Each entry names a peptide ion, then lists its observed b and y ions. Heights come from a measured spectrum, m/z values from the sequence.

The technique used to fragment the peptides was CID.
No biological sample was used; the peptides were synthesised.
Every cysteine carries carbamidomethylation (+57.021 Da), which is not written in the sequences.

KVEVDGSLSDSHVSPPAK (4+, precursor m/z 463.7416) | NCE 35
147.11 / 2 <y1>
158.10 / 1 <y3 2+>
179.11 / 1 <b3 2+>
206.63 / 1 <y4 2+>
218.15 / 1 <y2>
228.17 / 2 <b2>
250.15 / 1 <y5 2+>
286.16 / 7 <b5 2+>
299.68 / 5 <y6 2+>
313.16 / 3 <y9 3+>
314.67 / 2 <b6 2+>
315.20 / 2 <y3>
342.17 / 13 <y10 3+>
357.21 / 6 <b3>
358.18 / 11 <b7 2+>
368.21 / 2 <y7 2+>
379.87 / 29 <y11 3+>
408.88 / 9 <y12 3+>
411.73 / 29 <y8 2+>
412.26 / 29 <y4>
414.73 / 24 <b8 2+>
451.89 / 9 <b13 3+>
456.28 / 10 <b4>
458.24 / 2 <b9 2+>
466.23 / 1 <y14 3+>
469.24 / 9 <y9 2+>
480.90 / 1 <b14 3+>
499.25 / 6 <y15 3+>
499.29 / 6 <y5>
512.76 / 100 <y10 2+>
513.25 / 83 <b15 3+>
542.27 / 5 <y16 3+>
559.27 / 3 <b11 2+>
569.28 / 35 <b17 3+>
569.30 / 35 <y11 2+>
571.31 / 8 <b5>
575.29 / 9 <y17 3+>
598.36 / 3 <y6>
612.81 / 5 <y12 2+>
628.33 / 6 <b6>
641.33 / 11 <y13 2+>
677.34 / 1 <b13 2+>
715.36 / 9 <b7>
720.85 / 1 <b14 2+>
735.41 / 1 <y7>
748.37 / 1 <y15 2+>
769.38 / 1 <b15 2+>
822.45 / 1 <y8>
828.45 / 5 <b8>
853.42 / 1 <b17 2+>
862.43 / 1 <y17 2+>
915.48 / 1 <b9>
1024.51 / 1 <y10>
1030.51 / 1 <b10>

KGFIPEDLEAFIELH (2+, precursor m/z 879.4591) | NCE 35
269.16 / 5 <y2>
333.19 / 2 <b3>
394.20 / 1 <b7 2+>
398.20 / 6 <y3>
446.28 / 39 <b4>
450.74 / 1 <b8 2+>
486.26 / 1 <y8 2+>
511.29 / 6 <y4>
515.27 / 2 <b9 2+>
543.33 / 1 <b5>
550.78 / 3 <b10 2+>
608.30 / 1 <y10 2+>
624.32 / 8 <b11 2+>
656.82 / 12 <y11 2+>
658.36 / 7 <y5>
672.37 / 5 <b6>
680.86 / 6 <b12 2+>
713.37 / 3 <y12 2+>
729.39 / 10 <y6>
745.38 / 10 <b13 2+>
787.40 / 19 <b7>
815.41 / 1 <y14 2+>
858.44 / 6 <y7>
900.48 / 4 <b8>
971.52 / 18 <y8>
1029.53 / 12 <b9>
1086.55 / 7 <y9>
1100.56 / 17 <b10>
1215.59 / 3 <y10>
1247.63 / 22 <b11>
1312.64 / 100 <y11>
1360.71 / 19 <b12>
1425.73 / 5 <y12>
1489.76 / 27 <b13>
1572.79 / 1 <y13>
1602.84 / 51 <b14>
1629.82 / 5 <y14>

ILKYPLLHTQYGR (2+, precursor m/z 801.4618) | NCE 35
227.18 / 1 <b2>
232.14 / 1 <y2>
355.27 / 14 <b3>
381.19 / 2 <y6 2+>
395.20 / 4 <y3>
421.28 / 3 <b7 2+>
494.27 / 1 <y8 2+>
518.33 / 51 <b4>
523.26 / 9 <y4>
540.33 / 5 <b9 2+>
604.36 / 1 <b10 2+>
615.39 / 9 <b5>
624.31 / 31 <y5>
624.33 / 31 <y10 2+>
688.38 / 33 <y11 2+>
714.41 / 4 <b12 2+>
728.47 / 8 <b6>
761.37 / 27 <y6>
841.55 / 7 <b7>
874.45 / 9 <y7>
978.61 / 3 <b8>
987.54 / 5 <y8>
1079.66 / 3 <b9>
1084.59 / 100 <y9>
1207.72 / 2 <b10>
1247.65 / 22 <y10>
1370.78 / 1 <b11>
1375.75 / 3 <y11>
1427.80 / 2 <b12>

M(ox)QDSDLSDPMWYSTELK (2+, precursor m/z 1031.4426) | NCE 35
389.24 / 5 <y3>
391.13 / 6 <b3>
478.16 / 5 <b4>
490.29 / 6 <y4>
529.25 / 4 <y8 2+>
577.32 / 34 <y5>
593.19 / 12 <b5>
635.29 / 2 <y10 2+>
706.27 / 14 <b6>
735.35 / 3 <y12 2+>
740.38 / 67 <y6>
792.87 / 3 <y13 2+>
793.30 / 9 <b7>
836.38 / 1 <y14 2+>
908.33 / 47 <b8>
926.46 / 31 <y7>
957.92 / 4 <y16 2+>
1005.38 / 10 <b9>
1057.50 / 4 <y8>
1136.42 / 19 <b10>
1154.56 / 100 <y9>
1269.58 / 40 <y10>
1322.50 / 32 <b11>
1356.61 / 50 <y11>
1469.70 / 26 <y12>
1485.57 / 34 <b12>
1572.60 / 4 <b13>
1584.73 / 6 <y13>
1671.76 / 9 <y14>
1673.65 / 6 <b14>
1786.78 / 14 <y15>
1802.69 / 12 <b15>
1915.77 / 4 <b16>

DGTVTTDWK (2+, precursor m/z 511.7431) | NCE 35
147.11 / 1 <y1>
173.06 / 4 <b2>
274.10 / 24 <b3>
275.14 / 3 <y4 2+>
333.19 / 28 <y2>
373.17 / 21 <b4>
375.20 / 3 <y6 2+>
425.72 / 15 <y7 2+>
448.22 / 12 <y3>
454.23 / 7 <y8 2+>
474.22 / 13 <b5>
549.27 / 22 <y4>
575.27 / 3 <b6>
650.31 / 100 <y5>
690.29 / 20 <b7>
749.38 / 58 <y6>
850.43 / 9 <y7>
876.37 / 9 <b8>
907.45 / 1 <y8>

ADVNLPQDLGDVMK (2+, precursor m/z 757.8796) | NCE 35
278.15 / 1 <y2>
286.14 / 1 <b3>
377.22 / 1 <y3>
389.19 / 1 <y7 2+>
400.18 / 3 <b4>
453.22 / 1 <y8 2+>
492.25 / 2 <y4>
501.75 / 3 <y9 2+>
513.27 / 28 <b5>
549.27 / 9 <y5>
558.29 / 1 <y10 2+>
610.32 / 1 <b6>
615.31 / 2 <y11 2+>
662.35 / 3 <y6>
664.85 / 6 <y12 2+>
722.36 / 1 <y13 2+>
738.38 / 1 <b7>
777.38 / 3 <y7>
853.41 / 2 <b8>
905.44 / 1 <y8>
966.49 / 5 <b9>
1002.49 / 100 <y9>
1023.51 / 1 <b10>
1115.58 / 7 <y10>
1138.54 / 2 <b11>
1229.62 / 4 <y11>
1237.61 / 2 <b12>
1328.69 / 1 <y12>
1368.65 / 2 <b13>

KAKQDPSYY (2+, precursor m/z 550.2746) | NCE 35
182.08 / 8 <y1>
200.14 / 4 <b2>
286.16 / 1 <b5 2+>
328.23 / 9 <b3>
334.69 / 1 <b6 2+>
345.14 / 34 <y2>
378.21 / 2 <b7 2+>
432.18 / 2 <y3>
450.71 / 20 <y7 2+>
456.29 / 7 <b4>
459.74 / 56 <b8 2+>
486.23 / 1 <y8 2+>
529.23 / 100 <y4>
571.32 / 97 <b5>
644.26 / 6 <y5>
668.37 / 3 <b6>
755.40 / 22 <b7>
772.31 / 3 <y6>
900.41 / 8 <y7>
918.47 / 10 <b8>
971.45 / 18 <y8>

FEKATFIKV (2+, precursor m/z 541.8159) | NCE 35
246.18 / 23 <y2>
277.12 / 15 <b2>
289.15 / 1 <b5 2+>
304.19 / 1 <y5 2+>
359.27 / 5 <y3>
403.76 / 28 <y7 2+>
405.21 / 8 <b3>
419.23 / 1 <b7 2+>
468.28 / 5 <y8 2+>
476.25 / 9 <b4>
483.28 / 20 <b8 2+>
506.33 / 11 <y4>
577.30 / 8 <b5>
607.38 / 14 <y5>
678.42 / 32 <y6>
724.37 / 14 <b6>
806.51 / 40 <y7>
837.45 / 100 <b7>
935.56 / 2 <y8>
965.55 / 6 <b8>

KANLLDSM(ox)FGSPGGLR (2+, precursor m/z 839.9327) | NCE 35
288.20 / 1 <y2>
314.18 / 2 <b3>
345.22 / 1 <y3>
402.25 / 3 <y4>
427.27 / 6 <b4>
445.23 / 1 <b8 2+>
469.23 / 1 <y9 2+>
499.30 / 63 <y5>
512.75 / 6 <y10 2+>
540.35 / 21 <b5>
547.27 / 1 <b10 2+>
570.26 / 1 <y11 2+>
586.33 / 18 <y6>
590.79 / 1 <b11 2+>
626.80 / 2 <y12 2+>
639.31 / 2 <b12 2+>
643.35 / 37 <y7>
655.38 / 72 <b6>
667.82 / 1 <b13 2+>
683.35 / 2 <y13 2+>
696.33 / 1 <b14 2+>
740.37 / 2 <y14 2+>
742.41 / 6 <b7>
775.89 / 5 <y15 2+>
790.42 / 45 <y8>
889.44 / 7 <b8>
937.46 / 13 <y9>
1024.49 / 100 <y10>
1036.51 / 10 <b9>
1093.53 / 6 <b10>
1139.52 / 64 <y11>
1180.57 / 25 <b11>
1252.60 / 33 <y12>
1277.62 / 1 <b12>
1334.64 / 2 <b13>
1365.68 / 8 <y13>
1391.66 / 1 <b14>
1479.73 / 7 <y14>
1504.75 / 5 <b15>
1550.76 / 9 <y15>

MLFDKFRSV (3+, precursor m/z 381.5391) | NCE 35
118.09 / 1 <y1>
181.11 / 1 <y3 2+>
205.12 / 1 <y2>
245.13 / 9 <b2>
254.65 / 2 <y4 2+>
318.70 / 3 <y5 2+>
361.22 / 1 <y3>
392.20 / 1 <b3>
449.74 / 71 <y7 2+>
469.75 / 1 <b7 2+>
506.28 / 100 <y8 2+>
508.29 / 3 <y4>
513.27 / 1 <b8 2+>
635.32 / 1 <b5>
636.38 / 1 <y5>
751.41 / 1 <y6>
782.39 / 1 <b6>
898.48 / 1 <y7>

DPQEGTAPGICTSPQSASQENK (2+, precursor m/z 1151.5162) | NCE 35
341.15 / 1 <b3>
390.20 / 1 <y3>
470.19 / 2 <b4>
518.26 / 1 <y4>
527.21 / 1 <b5>
605.29 / 6 <y5>
628.26 / 4 <b6>
668.79 / 1 <y12 2+>
676.33 / 2 <y6>
699.29 / 24 <b7>
725.34 / 1 <y13 2+>
753.85 / 1 <y14 2+>
763.36 / 4 <y7>
796.35 / 1 <b8>
802.37 / 6 <y15 2+>
837.89 / 2 <y16 2+>
853.37 / 1 <b9>
891.42 / 1 <y8>
916.93 / 2 <y18 2+>
966.45 / 11 <b10>
981.45 / 3 <y19 2+>
988.47 / 20 <y9>
1045.48 / 7 <y20 2+>
1075.50 / 8 <y10>
1094.00 / 9 <y21 2+>
1126.48 / 2 <b11>
1176.55 / 6 <y11>
1227.53 / 3 <b12>
1314.56 / 7 <b13>
1336.58 / 27 <y12>
1411.62 / 1 <b14>
1449.66 / 3 <y13>
1506.69 / 3 <y14>
1539.67 / 2 <b15>
1603.74 / 100 <y15>
1626.71 / 1 <b16>
1674.78 / 11 <y16>
1697.74 / 4 <b17>
1775.82 / 2 <y17>
1784.78 / 1 <b18>
1832.84 / 5 <y18>
1912.83 / 1 <b19>
1961.89 / 1 <y19>